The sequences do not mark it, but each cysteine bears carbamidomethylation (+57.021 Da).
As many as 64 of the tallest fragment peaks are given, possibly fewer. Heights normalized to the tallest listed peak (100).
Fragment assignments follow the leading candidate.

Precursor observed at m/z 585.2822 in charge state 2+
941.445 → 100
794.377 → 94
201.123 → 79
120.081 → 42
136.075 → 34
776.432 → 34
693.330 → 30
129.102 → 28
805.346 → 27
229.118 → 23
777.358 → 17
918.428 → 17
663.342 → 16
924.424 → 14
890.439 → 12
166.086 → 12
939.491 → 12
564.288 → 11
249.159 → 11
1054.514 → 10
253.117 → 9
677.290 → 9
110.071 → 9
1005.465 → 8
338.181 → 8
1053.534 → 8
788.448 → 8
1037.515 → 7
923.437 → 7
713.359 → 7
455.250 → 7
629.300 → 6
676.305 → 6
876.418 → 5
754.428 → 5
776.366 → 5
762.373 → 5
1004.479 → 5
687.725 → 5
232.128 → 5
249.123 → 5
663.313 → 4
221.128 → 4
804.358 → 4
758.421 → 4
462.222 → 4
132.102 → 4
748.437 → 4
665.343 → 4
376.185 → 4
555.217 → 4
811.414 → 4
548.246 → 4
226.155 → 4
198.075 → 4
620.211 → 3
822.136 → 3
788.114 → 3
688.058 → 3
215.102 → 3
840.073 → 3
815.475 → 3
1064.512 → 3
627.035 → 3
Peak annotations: 120.081 [Imm-F]; 166.086 [y1]; 201.123 [a2]; 221.128 [int FT-CO]; 229.118 [b2]; 249.123 [int FT]; 376.185 [b3]; 462.222 [y7-H2O++]; 564.288 [y4]; 676.305 [y5-NH3]; 693.330 [y5]; 762.373 [b6]; 776.366 [y6-H2O]; 777.358 [y6-NH3]; 794.377 [y6]; 876.418 [b7]; 923.437 [y7-H2O]; 924.424 [y7-NH3]; 941.445 [y7]; 1004.479 [b8]
Interpretation: DLFTERNQF (prob. 99%)
Calculated mass: 1168.5513 Da; Intensity explained: 56%; Bond coverage: 7 of 8

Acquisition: Experimental condition: organism: Homo sapiens infected with Mycobacterium bovis BCG; strain: THP-1; material: macrophage-like cells (PMA-differentiated); treatment: infection with BCG-GFP; extract: HLA class I-bound peptides (W6/32 immunoprecipitation); fraction: pooled even HPLC fractions. The peptides under study were measured in the absence of a protease digestion step. Instrument of acquisition: Orbitrap Fusion Lumos.